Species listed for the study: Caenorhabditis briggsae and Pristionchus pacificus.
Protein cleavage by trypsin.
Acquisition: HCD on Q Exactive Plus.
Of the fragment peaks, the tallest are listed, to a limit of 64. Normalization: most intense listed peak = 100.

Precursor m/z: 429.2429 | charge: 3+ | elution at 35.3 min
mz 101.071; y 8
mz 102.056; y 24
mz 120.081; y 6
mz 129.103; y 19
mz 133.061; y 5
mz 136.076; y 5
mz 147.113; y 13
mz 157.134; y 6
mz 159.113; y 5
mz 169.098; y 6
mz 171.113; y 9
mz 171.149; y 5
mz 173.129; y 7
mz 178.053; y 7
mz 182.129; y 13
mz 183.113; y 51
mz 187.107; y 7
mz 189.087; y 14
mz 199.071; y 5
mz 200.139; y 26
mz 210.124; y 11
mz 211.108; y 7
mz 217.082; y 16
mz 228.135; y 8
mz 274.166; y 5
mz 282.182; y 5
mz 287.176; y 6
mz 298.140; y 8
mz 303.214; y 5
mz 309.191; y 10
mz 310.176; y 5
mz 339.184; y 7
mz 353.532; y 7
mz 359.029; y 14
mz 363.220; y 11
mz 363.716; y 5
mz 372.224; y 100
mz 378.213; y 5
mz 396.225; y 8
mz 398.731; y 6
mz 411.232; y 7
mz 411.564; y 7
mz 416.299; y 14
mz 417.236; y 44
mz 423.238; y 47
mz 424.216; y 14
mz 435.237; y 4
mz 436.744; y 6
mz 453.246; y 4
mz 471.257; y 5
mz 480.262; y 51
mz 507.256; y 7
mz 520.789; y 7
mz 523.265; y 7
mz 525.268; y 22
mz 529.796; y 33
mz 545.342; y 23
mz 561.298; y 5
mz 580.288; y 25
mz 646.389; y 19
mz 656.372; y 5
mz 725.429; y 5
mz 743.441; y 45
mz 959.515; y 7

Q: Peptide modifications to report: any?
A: No modification to report.

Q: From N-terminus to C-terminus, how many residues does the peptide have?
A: Residues: 11.

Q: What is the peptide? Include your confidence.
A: QVVSEPTEIRK 99%

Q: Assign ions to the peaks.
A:
| m/z | ion |
|---|---|
| 372.224 | y6++ |
| 480.262 | y8++ |
| 423.238 | parent-H2O+++ |
| 743.441 | y6 |
| 529.796 | y9++ |
| 200.139 | a2 |
| 102.056 | immonium E |
| 545.342 | y4 |
| 525.268 | b5-H2O |
| 646.389 | y5 |
| 129.103 | y1-H2O |
| 217.082 | internal SE |
| 189.087 | internal SE-CO |
| 416.299 | y3 |
| 147.113 | y1 |
| 363.220 | y6-H2O++ |
| 210.124 | b2-H2O |
| 309.191 | b3-H2O |
| 396.225 | b4-H2O |
| 101.071 | a1 |
| 228.135 | b2 |
| 211.108 | b2-NH3 |
| 353.532 | y9+++ |
| 187.107 | internal VS |
| 959.515 | y8 |
| 520.789 | y9-H2O++ |
| 169.098 | internal VS-H2O |
| 436.744 | y7++ |
| 199.071 | internal SE-H2O |
| 159.113 | internal VS-CO |
| 561.298 | b10-H2O++ |
| 303.214 | y2 |
| 310.176 | b3-NH3 |
| 471.257 | y8-H2O++ |
| 725.429 | y6-H2O |